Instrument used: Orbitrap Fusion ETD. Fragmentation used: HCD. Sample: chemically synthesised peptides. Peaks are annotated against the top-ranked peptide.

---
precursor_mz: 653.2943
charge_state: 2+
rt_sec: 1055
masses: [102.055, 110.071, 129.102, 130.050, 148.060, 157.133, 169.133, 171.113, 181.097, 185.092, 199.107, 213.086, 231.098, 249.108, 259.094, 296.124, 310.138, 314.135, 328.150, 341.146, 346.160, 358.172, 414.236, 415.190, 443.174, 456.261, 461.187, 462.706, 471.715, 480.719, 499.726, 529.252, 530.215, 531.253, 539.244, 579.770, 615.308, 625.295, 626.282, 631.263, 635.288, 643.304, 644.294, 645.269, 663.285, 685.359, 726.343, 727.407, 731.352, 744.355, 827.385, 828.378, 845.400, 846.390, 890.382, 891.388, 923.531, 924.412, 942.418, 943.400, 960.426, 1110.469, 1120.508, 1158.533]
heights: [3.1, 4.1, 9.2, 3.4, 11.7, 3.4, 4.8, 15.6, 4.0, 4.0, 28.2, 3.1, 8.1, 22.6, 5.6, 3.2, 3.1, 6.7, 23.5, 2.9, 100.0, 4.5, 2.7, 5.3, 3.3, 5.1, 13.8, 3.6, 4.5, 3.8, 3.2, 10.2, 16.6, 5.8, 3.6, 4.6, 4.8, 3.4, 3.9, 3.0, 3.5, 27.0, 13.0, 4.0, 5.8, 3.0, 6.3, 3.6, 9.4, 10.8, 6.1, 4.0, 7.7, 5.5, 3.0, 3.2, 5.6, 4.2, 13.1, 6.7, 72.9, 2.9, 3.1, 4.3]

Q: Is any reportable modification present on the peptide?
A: None.

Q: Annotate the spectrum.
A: y_1 +E at 148.060, y_2 +T at 249.108, y_3 +P at 346.160, y_4 +D at 461.187, y_6 +TT at 663.285, y_8 +DI at 891.388, b_3 +NDK at 358.172, b_4 +G at 415.190, b_5 +D at 530.215, b_6 +I at 643.304, b_7 +T at 744.355, b_8 +T at 845.400, b_9 +D at 960.426, b_9++ at 480.719, b_10++ +P at 529.252, b_11 +T at 1158.533, b_11++ at 579.770, y_1-H2O at 130.050, y_2-H2O at 231.098, y_3-H2O at 328.150, y_4-H2O at 443.174, y_6-H2O at 645.269, b_3-NH3 at 341.146, b_6-H2O at 625.295, b_6-NH3 at 626.282, b_7-H2O at 726.343, b_8-H2O at 827.385, b_8-NH3 at 828.378, b_9-H2O at 942.418, b_9-NH3 at 943.400, b_9-H2O++ at 471.715, a_6 at 615.308, precursor-H2O++ at 644.294, PT-CO internal at 171.113, PT-H2O internal at 181.097, DP-CO internal at 185.092, PT internal at 199.107, DP internal at 213.086, TDP-H2O internal at 296.124, TDP internal at 314.135, KGDI internal at 414.236, E immonium at 102.055, b_8 M+1 at 846.390

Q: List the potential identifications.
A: NDKGDITTDPTE [99%]

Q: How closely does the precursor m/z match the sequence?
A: The theoretical m/z is 653.2939, which gives an error of +0.6 ppm.